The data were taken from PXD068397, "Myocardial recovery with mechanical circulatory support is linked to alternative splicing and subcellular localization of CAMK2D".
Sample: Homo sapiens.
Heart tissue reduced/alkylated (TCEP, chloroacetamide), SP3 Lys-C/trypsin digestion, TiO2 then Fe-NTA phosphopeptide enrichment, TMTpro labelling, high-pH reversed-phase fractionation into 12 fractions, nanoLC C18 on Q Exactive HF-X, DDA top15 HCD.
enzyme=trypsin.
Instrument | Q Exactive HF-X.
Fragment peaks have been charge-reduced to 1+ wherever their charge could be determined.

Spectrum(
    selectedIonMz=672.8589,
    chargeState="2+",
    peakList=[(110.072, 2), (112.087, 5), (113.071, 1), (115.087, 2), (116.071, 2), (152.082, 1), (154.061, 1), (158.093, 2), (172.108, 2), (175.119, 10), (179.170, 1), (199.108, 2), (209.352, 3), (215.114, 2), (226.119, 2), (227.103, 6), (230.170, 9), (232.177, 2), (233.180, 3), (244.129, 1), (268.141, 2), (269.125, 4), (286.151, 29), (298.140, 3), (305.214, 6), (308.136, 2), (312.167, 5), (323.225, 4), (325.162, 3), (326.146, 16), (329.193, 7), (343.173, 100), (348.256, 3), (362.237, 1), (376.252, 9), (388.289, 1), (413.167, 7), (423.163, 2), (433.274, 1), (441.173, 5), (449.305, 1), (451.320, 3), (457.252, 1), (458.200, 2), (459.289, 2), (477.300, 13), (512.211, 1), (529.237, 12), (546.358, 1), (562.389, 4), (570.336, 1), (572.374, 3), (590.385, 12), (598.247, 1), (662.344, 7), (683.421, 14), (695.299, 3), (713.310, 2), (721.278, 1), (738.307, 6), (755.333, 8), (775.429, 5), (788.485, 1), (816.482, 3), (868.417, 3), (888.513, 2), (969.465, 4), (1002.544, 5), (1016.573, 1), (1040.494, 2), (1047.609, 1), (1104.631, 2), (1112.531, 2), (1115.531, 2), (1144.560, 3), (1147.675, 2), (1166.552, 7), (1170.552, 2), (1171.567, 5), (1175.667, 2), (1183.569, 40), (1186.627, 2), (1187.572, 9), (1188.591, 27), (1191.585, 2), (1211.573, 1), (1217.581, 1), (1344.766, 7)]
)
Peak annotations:
343.17 → y3
286.15 → y2
326.15 → y3-NH3
477.30 → b2
590.39 → b3
529.24 → y5
175.12 → y1
376.25 → b1
755.33 → y7
413.17 → int PEAD
227.10 → int PE
305.21 → intact tag
738.31 → y7-NH3
441.17 → y4-NH3
112.09 → immonium R-NH3
1002.54 → b7
969.47 → y9
562.39 → a3
269.13 → y2-NH3
348.26 → a1
298.14 → int PEA
816.48 → b5
325.16 → y3-H2O
572.37 → b3-H2O
868.42 → y8
459.29 → b2-H2O
158.09 → y1-NH3
458.20 → y4
199.11 → int PE-CO
268.14 → y2-H2O
512.21 → y5-NH3
449.31 → a2
788.49 → a5
Potential peptides:
  [+304.2071]-ATLPEADGE[-18.0106]R - 0.90
Chemical formula: C51[13C]7H94N14[15N]2O20
Calculated mass: 1343.7006 Da
Matched intensity: 57%
Bond coverage: 8 of 9
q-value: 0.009
Protein match: Alpha-actinin-2 (ACTN2, P35609)
Location: 563-572
Protein's organism: Homo sapiens
Measured neutral mass: 1343.703 Da